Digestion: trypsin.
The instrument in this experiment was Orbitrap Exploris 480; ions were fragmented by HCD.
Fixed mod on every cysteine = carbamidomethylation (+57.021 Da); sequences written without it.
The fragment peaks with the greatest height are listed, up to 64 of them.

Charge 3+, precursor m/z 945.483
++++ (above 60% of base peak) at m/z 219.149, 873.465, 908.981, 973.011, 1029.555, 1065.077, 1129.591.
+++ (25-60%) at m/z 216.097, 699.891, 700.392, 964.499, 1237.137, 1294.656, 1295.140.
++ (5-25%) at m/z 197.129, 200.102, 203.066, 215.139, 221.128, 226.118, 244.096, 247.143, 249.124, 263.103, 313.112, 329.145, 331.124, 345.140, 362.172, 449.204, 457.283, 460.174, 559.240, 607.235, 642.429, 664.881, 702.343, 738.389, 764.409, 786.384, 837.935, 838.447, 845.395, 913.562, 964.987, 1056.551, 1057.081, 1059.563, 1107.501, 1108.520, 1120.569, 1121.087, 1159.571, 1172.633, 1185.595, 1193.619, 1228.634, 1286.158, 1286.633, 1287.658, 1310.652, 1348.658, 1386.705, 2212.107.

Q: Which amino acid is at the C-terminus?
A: R, arginine.

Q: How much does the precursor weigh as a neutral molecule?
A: In daltons, 2833.427, from (m/z − 1.00728) × 3.

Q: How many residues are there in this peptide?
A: The peptide is 26 residues long.

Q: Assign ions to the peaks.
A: 642.429 = y6, 913.562 = y8 +RD, 457.283 = y8++, 699.891 = y13++, 764.409 = y14++ +E, 837.935 = y15++ +F, 873.465 = y16++ +A, 908.981 = y17++ +A, 973.011 = y18++ +Q, 1029.555 = y19++ +L, 1065.077 = y20++ +A, 1129.591 = y21++ +E, 1193.619 = y22++ +Q, 1237.137 = y23++ +S, 1294.656 = y24++ +D, 247.143 = b2 +VF, 362.172 = b3 +D, 449.204 = b4 +S, 964.499 = y18-NH3++, 1056.551 = y20-NH3++, 1121.087 = y21-NH3++, 1228.634 = y23-NH3++, 219.149 = a2, 200.102 = internal QA, 203.066 = internal DS, 216.097 = internal SQ, 263.103 = internal FD, 313.112 = internal DSQ-H2O, 329.145 = internal QEA, 331.124 = internal DSQ, 345.140 = internal SQE, 700.392 = y13++ M+1

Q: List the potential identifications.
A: VFDSQEALQAAFEAGELDRDVVAVVR
Reliability: confident, 99%
Runners-up: none in contention

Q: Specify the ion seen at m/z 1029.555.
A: That's y19++ at m/z 1029.555, in other words the last 19 residues (LQAAFEAGELDRDVVAVVR), charge 2+.

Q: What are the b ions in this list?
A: b2, b3 and b4.